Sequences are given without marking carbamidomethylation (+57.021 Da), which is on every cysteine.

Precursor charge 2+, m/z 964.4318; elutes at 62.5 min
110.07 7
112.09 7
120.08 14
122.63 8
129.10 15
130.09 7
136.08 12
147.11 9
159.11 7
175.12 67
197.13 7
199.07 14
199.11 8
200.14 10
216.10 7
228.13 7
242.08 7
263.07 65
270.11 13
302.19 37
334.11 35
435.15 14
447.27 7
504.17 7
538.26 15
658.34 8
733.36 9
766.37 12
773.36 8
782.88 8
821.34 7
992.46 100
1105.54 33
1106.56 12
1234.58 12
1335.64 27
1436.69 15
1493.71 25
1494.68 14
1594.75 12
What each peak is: 992.46 y8+, 175.12 y1+, 263.07 b2+, 334.11 b3+, 1105.54 y9+, 1335.64 y11+, 1493.71 y13+, 1436.69 y12+, 538.26 y4+, 120.08 immonium F, 199.07 b2-CH4SO+, 435.15 b4+, 270.11 b3-CH4SO+, 1234.58 y10+, 1594.75 y14+, 766.37 y6+, 112.09 immonium R-NH3
Sequence: M(+15.99)DATGTTELPEVEFTDR
Confidence: high, 99%
Other contenders: none close
Mods: oxidation on M1
Elemental formula: C80H126N20O33S
Matched intensity: 68%
Cleavages seen: 11 of 16
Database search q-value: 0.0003
From protein: Aminomethyltransferase folate-binding domain-containing protein (PTTT1_LOCUS54997, A0A8J9T8A0)
Order not fixed by the main ion series: M1-D2, P10-E11, V12-E13, F14-D16

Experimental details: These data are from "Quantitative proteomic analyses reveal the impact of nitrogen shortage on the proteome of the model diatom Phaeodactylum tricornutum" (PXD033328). Species: Phaeodactylum tricornutum. Conditions of this sample: strain: Pt1 CCMP2561; material: cells; time: 7 days. Digestion protease: trypsin. The mass spectrometer used was Q Exactive HF, with HCD as the fragmentation method.